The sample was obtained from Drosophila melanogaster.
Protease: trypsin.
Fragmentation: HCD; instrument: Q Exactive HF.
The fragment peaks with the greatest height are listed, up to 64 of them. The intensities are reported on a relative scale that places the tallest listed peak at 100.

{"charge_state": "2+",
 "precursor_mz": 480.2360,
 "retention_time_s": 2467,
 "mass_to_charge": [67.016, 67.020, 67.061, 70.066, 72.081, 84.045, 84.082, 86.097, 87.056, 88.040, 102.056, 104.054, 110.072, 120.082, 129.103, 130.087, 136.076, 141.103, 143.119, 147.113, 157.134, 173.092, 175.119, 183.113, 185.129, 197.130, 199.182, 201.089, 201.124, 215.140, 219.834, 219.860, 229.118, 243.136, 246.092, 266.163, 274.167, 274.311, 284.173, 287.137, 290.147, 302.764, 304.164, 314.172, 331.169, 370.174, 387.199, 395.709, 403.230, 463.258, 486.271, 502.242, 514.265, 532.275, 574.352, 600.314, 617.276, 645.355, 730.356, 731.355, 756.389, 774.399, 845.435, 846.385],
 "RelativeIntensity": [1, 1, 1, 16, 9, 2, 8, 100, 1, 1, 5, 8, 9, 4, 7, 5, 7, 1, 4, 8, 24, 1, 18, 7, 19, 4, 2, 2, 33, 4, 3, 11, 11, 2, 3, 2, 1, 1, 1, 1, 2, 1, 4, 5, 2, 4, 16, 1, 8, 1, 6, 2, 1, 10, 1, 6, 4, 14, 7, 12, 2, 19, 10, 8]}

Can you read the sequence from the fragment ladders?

Given a precursor m/z of 480.2360 and a charge of 2+, the neutral mass equals 958.457 Da.

Series: y; read from: C-terminus; start: water plus a proton (19.018):
y1 175.119: +156.101 = R
y2 290.147: +115.028 = D
y3 387.199: +97.052 = P
y4 486.271: +99.072 = V
y5 600.314: +114.043 = N
y6 731.355: +131.041 = M
y7 846.385: +115.030 = D
From the end of the y ladder to the whole peptide (MH+): 113.08 = L/I

IDMNVPDR, calculated mass 958.454 Da, is the peptide that was matched. The ladders do not distinguish L from I.

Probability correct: 0.99
Identified fragments:
175.12  y(1)
290.15  y(2)
387.20  y(3)
486.27  y(4)
600.31  y(5)
731.36  y(6)
846.39  y(7)
229.12  b(2)
370.17  y(3)-NH3
201.12  a(2)
197.13  int. VP
246.09  int. MN
70.07  Imm-P
72.08  Imm-V
86.10  Imm-L/I
87.06  Imm-N
88.04  Imm-D
104.05  Imm-M
Likely co-fragmented peptide: LAELEVER/2 at m/z 479.76, with b(2) 185.13, y(2) 304.16, b(3) 314.17, y(3) 403.23, y(4) 532.28, y(5) 645.36, y(6) 774.40, y(7) 845.44